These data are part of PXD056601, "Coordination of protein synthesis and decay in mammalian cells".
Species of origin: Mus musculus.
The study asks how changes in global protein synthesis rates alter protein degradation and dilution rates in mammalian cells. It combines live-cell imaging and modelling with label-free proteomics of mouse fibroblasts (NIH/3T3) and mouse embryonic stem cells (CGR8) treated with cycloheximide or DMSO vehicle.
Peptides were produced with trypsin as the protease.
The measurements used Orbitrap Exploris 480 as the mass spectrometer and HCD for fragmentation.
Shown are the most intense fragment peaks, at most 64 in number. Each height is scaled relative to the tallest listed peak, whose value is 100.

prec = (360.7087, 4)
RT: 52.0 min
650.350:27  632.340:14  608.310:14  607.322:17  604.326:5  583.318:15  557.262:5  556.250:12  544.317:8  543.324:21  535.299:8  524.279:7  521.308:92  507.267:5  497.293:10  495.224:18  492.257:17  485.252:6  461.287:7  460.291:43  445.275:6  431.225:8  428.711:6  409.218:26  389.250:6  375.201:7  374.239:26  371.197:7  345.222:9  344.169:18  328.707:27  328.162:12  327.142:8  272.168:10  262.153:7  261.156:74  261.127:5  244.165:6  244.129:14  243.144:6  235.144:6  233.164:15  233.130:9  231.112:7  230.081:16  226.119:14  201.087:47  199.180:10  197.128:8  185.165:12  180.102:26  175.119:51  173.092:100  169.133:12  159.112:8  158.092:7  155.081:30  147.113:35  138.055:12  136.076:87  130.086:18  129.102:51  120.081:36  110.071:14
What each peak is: 136.076 Imm-Y | 129.102 y1-H2O+ | 147.113 y1+ | 130.086 y1-NH3+ | 185.165 a2+ | 497.293 y9++ | 544.317 b5+ | 244.165 y2+
Candidate sequences:
1) IVYAPPKDPSKPK [0.50]
Neutral mass: 1438.806 Da